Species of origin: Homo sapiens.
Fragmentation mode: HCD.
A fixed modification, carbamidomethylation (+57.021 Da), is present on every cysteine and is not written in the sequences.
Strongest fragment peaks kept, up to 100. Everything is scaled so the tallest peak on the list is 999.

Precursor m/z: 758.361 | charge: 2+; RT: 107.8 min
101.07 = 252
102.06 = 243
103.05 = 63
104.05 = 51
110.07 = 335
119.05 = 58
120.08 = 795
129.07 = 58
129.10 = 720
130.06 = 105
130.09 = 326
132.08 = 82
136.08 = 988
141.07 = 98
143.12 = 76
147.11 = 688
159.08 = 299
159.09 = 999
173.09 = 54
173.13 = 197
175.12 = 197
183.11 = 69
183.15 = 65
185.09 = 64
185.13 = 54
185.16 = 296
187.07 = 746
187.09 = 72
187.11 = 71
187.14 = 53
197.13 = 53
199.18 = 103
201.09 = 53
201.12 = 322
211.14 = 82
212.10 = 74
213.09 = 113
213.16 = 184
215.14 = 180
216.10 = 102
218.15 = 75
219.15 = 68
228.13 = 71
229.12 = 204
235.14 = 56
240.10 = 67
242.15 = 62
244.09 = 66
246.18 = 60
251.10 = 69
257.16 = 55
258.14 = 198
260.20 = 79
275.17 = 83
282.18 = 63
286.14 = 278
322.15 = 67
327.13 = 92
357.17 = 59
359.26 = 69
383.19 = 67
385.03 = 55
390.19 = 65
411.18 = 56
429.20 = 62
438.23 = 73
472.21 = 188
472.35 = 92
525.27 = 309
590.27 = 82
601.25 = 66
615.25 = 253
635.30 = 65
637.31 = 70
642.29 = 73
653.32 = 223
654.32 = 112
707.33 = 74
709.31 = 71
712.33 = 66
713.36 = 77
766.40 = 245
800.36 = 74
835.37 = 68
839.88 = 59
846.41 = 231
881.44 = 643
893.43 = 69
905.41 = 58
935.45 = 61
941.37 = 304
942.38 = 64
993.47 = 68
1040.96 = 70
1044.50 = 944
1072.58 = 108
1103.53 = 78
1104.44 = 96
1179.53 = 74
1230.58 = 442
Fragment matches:
147.11  y1+
275.17  y2+
438.23  y3+
525.27  y4+
653.32  y5+
766.40  y6+
881.44  y7+
1044.50  y8+
1230.58  y9+
187.07  b2+
286.14  b3+
472.21  b4+
129.10  y1-H2O+
130.09  y1-NH3+
257.16  y2-H2O+
159.08  a2+
258.14  a3+
201.12  internal EV-CO
216.10  internal QS
229.12  internal EV
242.15  internal IQ
251.10  internal SY
357.17  internal DIQ
101.07  imm(Q)
102.06  imm(E)
136.08  imm(Y)
159.09  imm(W)
First choice: GEVWYDIQSYQK
ID confidence: almost certain
Theoretical neutral mass: 1514.7042 Da; Bond coverage: 10 of 11; From protein: Neutral alpha-glucosidase AB (GANAB, Q14697); Residues: 773-784; Species: Homo sapiens; Observed mass: 1514.707 Da